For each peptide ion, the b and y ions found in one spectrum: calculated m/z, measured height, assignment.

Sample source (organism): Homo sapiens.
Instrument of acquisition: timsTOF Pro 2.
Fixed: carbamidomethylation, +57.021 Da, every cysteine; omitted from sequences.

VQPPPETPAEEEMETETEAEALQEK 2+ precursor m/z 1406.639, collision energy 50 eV
228.134 978 b2
325.187 446 b3
404.214 999 y3
422.240 617 b4
517.298 489 y4
519.293 276 b5
588.335 659 y5
648.335 234 b6
717.378 489 y6
749.383 701 b7
788.415 213 y7
917.457 446 y8
917.473 680 b9
1046.515 765 b10

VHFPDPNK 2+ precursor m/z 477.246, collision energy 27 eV
237.135 458 b2
261.156 79 y2
358.208 999 y3
384.203 300 b3
473.235 209 y4
481.256 32 b4
570.288 170 y5
596.283 182 b5
717.357 432 y6

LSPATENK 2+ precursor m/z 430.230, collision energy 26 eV
261.156 560 y2
390.198 422 y3
491.246 999 y4
562.283 577 y5
659.336 689 y6
713.346 86 b7
746.368 500 y7

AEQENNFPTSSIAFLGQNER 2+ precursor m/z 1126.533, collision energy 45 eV
572.231 999 b5
603.284 185 y5
686.274 777 b6
716.369 796 y6
1419.723 537 y13

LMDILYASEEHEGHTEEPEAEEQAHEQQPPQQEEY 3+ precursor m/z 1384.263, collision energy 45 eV
586.327 376 b5
749.390 550 b6
820.427 999 b7
890.389 478 y7
992.933 782 b17^2

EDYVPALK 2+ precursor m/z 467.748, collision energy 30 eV
245.077 82 b2
260.197 142 y2
331.234 113 y3
408.140 139 b3
428.287 999 y4
527.355 142 y5
690.419 100 y6
805.445 82 y7

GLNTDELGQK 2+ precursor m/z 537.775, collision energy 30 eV
275.171 122 y2
332.193 273 y3
386.203 158 b4
445.277 406 y4
574.320 338 y5
630.273 158 b6
689.346 453 y6
790.394 607 y7
800.378 273 b8
904.437 999 y8
1017.521 36 y9

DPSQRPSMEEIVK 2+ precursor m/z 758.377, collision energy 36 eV
246.181 799 y2
359.265 490 y3
428.178 999 b4
488.308 818 y4
584.279 272 b5
899.404 436 b8
1157.489 182 b10

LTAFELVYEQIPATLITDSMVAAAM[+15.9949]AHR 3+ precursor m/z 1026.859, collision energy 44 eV
286.176 999 b3
312.178 358 y2
383.215 481 y3
433.245 136 b4
530.250 123 y4
562.287 814 b5
588.268 308 y11^2
601.287 481 y5
672.325 530 y6
675.371 567 b6
743.362 136 y7
774.440 579 b7
837.919 407 y16^2
842.430 481 y8
886.445 604 y17^2
937.503 123 b8
942.987 148 y18^2
1007.016 136 y19^2
1066.546 148 b9
1071.538 321 y20^2
1153.069 123 y21^2
1194.604 493 b10
1202.604 123 y22^2

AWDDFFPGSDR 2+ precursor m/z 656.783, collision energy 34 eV
258.124 149 b2
290.146 133 y2
373.151 175 b3
434.199 109 y4
488.178 167 b4
531.252 999 y5
635.246 274 b5
678.321 630 y6
782.314 90 b6
825.389 255 y7
940.416 183 y8
1055.443 242 y9

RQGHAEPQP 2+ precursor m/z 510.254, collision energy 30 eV
341.182 105 y3
342.188 157 b3
479.247 220 b4
550.284 58 b5
679.327 999 b6
776.380 115 b7
904.438 105 b8

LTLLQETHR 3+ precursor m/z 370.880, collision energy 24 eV
215.139 547 b2
312.178 657 y2
335.667 164 y5^2
392.209 725 y6^2
413.226 452 y3
448.751 671 y7^2
499.275 164 y8^2
542.268 684 y4
670.327 999 y5
783.411 917 y6
896.495 506 y7